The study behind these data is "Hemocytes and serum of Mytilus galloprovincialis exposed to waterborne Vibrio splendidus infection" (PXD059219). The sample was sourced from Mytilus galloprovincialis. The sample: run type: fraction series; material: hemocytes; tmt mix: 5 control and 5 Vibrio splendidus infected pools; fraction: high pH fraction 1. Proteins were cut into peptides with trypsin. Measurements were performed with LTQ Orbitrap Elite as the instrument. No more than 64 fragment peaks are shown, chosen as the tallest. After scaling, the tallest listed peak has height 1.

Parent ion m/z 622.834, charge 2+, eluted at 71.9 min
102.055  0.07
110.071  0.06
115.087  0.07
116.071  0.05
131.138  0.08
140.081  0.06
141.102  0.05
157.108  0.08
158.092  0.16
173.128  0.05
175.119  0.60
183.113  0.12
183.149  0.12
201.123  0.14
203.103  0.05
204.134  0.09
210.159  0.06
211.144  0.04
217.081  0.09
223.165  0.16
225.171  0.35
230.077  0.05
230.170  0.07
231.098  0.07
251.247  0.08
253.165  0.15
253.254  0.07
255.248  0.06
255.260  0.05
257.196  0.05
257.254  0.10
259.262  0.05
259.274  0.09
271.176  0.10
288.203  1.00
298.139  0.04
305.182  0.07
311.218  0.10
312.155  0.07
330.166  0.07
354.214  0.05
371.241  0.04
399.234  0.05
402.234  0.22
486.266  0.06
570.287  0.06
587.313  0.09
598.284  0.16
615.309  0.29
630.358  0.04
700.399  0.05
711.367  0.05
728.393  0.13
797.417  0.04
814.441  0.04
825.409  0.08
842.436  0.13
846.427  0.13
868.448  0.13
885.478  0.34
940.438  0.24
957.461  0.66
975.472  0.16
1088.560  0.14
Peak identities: {"175.119": "y1 +R", "288.203": "y2 +L", "630.358": "y5 +LND", "846.427": "y7 +SE", "975.472": "y8 +E", "1088.560": "y9 +L", "399.234": "b3 +RLE", "486.266": "b4 +S", "615.309": "b5 +E", "728.393": "b6 +L", "842.436": "b7 +N", "957.461": "b8 +D", "157.108": "y1-H2O", "158.092": "y1-NH3", "271.176": "y2-NH3", "253.165": "b2-NH3", "598.284": "b5-NH3", "711.367": "b6-NH3", "825.409": "b7-NH3", "940.438": "b8-NH3", "371.241": "a3", "587.313": "a5", "700.399": "a6", "814.441": "a7", "217.081": "internal-ES", "230.077": "internal-ND", "312.155": "internal-LES-H2O", "330.166": "internal-LES", "102.055": "immonium E"}
Proposed sequence: RLESELNDLR, high
Modifications: none | Chemical formula: C51H89N17O19 | Theoretical neutral mass: 1243.6521 Da | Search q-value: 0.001 | From protein: Myosin heavy chain (MGAL_10B062845, A0A8B6EPW8) | Precursor neutral mass: 1243.653 Da | Order taken from the database: none